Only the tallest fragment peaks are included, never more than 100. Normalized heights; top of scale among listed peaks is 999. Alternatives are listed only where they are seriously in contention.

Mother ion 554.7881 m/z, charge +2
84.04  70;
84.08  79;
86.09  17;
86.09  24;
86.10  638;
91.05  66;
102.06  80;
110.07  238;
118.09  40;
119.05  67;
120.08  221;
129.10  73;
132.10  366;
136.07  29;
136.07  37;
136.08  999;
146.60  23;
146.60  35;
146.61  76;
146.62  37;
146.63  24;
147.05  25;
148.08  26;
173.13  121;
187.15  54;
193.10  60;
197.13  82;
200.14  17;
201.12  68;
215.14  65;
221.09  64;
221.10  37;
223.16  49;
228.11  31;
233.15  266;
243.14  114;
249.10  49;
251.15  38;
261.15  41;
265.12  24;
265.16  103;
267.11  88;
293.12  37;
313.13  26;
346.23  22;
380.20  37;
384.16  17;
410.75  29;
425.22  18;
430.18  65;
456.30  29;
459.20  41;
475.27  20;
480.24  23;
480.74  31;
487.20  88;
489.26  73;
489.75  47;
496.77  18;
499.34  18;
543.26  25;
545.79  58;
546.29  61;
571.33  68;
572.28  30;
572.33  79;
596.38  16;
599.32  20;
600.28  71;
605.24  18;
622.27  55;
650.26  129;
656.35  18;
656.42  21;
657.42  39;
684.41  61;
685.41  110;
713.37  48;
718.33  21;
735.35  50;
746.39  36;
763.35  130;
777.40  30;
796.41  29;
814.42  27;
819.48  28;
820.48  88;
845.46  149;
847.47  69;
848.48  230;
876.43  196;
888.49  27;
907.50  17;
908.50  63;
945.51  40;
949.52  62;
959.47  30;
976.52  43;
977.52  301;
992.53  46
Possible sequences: {"YGYEHILTL": 0.99}
Modifications: none
Protein: Vacuolar protein sorting-associated protein 33A (VPS33A, Q96AX1)
Location: 436-444
Organism: Homo sapiens
Residues whose order the peaks leave open: none
Peaks accounted for:
- immonium E-H2O, 84.04
- immonium L/I, 86.10
- immonium E, 102.06
- immonium H, 110.07
- y1, 132.10
- immonium Y, 136.08
- a2, 193.10
- y2-H2O, 215.14
- b2, 221.09
- int. HI-CO, 223.16
- y2, 233.15
- int. EH-H2O, 249.10
- int. HI, 251.15
- int. YE-CO, 265.12
- int. EH, 267.11
- int. YE, 293.12
- int. EHI, 380.20
- b3, 384.16
- int. YEH, 430.18
- b8-H2O^2, 480.24
- int. GYEH, 487.20
- int. YEHI, 543.26
- p-H2O^2, 545.79
- p-H2O^2 isotope, 546.29
- y5, 596.38
- a5, 622.27
- b5, 650.26
- a6, 735.35
- b6, 763.35
- b7, 876.43
- y7, 888.49
- y8, 945.51
- b8-H2O, 959.47
Probably mixed in: SLVRDLYEI (2+, m/z 554.31): b2 201.12, y2 261.15, b4 456.30, b5 571.33, b6 684.41, b7 847.47, y7 907.50, b8 976.52

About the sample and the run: The sample is from Homo sapiens. Recorded for this sample: run type: fraction series; strain: SK-N-MC expressing HLA-A*02:01; material: cells; health: Ewing sarcoma; treatment: interferon gamma; dose: 100 IU/mL; time: 24 h; extract: HLA class I peptides (bb7.2 immunoprecipitation); fraction: 7. No protease step here; the peptides were measured undigested. Acquisition details: instrument Orbitrap Fusion, fragmentation HCD.